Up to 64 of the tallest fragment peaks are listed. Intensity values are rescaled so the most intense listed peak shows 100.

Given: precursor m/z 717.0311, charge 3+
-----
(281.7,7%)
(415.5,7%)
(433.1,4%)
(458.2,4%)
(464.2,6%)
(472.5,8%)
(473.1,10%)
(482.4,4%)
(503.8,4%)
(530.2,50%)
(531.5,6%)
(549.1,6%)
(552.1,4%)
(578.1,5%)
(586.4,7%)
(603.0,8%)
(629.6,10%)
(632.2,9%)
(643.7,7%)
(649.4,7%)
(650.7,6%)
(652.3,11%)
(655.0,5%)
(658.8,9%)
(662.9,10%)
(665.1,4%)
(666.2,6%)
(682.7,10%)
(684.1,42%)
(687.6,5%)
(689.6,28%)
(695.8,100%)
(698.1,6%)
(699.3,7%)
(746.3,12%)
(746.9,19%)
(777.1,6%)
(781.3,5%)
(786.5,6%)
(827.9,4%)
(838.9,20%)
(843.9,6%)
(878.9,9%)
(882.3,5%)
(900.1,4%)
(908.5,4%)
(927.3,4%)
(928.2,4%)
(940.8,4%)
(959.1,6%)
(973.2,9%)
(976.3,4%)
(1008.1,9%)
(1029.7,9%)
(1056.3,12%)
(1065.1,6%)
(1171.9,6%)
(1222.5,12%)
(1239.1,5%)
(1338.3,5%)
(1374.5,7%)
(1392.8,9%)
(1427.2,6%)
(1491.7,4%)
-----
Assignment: VSM(ox)ENGMKTVEVAVKGPGSGR 98%
Chemical formula: C88H153N27O31S2
Theoretical neutral mass: 2148.0667 Da
Matched intensity: 33%
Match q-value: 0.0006
Species: Trichococcus patagoniensis
Neutral mass: 2148.071 Da
Labelled peaks: y6 (530.2); y20^3 or y14-18^2 (684.1); b16^2 (838.9); b11 (1222.5); b14^2 (746.3); b12-18^2 (652.3); y5 (473.1); b17-18^2 or b17-17^2 (878.9); b13 (1392.8); y19-18^2 (973.2); y10^2 (464.2); y17^2 (843.9); b9-18 (976.3); y10 (927.3); y18^2 (908.5); b14 (1491.7)

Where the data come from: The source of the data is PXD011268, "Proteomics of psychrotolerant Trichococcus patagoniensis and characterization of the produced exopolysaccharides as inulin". The material is from Trichococcus patagoniensis. Sample conditions: strain: DSM 18806T; material: cells; treatment: growth at 0 °C; extract: French press lysate, in-gel tryptic digest; fraction: gel slice d. Proteins were digested with trypsin. Precursors were fragmented using CID; instrument: LTQ Orbitrap. Fragment m/z values are accurate only to about 0.5.